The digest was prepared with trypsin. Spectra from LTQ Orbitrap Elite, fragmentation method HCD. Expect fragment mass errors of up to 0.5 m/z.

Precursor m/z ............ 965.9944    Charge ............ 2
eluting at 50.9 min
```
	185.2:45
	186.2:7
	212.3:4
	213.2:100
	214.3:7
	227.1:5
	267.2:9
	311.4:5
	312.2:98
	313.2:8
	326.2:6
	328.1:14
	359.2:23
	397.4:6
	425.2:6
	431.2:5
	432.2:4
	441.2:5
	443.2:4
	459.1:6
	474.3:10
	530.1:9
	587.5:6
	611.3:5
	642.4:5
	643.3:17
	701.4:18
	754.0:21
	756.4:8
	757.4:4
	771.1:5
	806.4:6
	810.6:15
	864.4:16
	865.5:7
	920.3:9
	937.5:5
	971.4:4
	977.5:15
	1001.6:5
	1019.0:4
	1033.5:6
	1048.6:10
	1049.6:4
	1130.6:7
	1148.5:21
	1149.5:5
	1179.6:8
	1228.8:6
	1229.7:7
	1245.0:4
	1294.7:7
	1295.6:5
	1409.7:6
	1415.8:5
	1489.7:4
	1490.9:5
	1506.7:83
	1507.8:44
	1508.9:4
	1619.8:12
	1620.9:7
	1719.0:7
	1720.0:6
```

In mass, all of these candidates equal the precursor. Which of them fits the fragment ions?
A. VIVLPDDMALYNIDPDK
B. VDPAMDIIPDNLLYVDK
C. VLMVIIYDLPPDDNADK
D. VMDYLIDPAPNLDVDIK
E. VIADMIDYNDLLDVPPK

A fits best.

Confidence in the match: 99%
Peak labels: 185.2 a2+, 213.2 b2+, 312.2 b3+, 359.2 y3+, 397.4 a4+, 425.2 b4+, 474.3 y4+, 587.5 y5+, 701.4 y6+, 754.0 y13++, 810.6 y14++, 864.4 y7+, 937.5 b9-NH3+, 977.5 y8+, 1048.6 y9+, 1179.6 y10+, 1294.7 y11+, 1295.6 y11+ 13C, 1409.7 y12+, 1489.7 y13-NH3+, 1490.9 y13-NH3+ 13C, 1506.7 y13+, 1507.8 y13+ 13C, 1619.8 y14+, 1620.9 y14+ 13C, 1719.0 y15+, 1720.0 y15+ 13C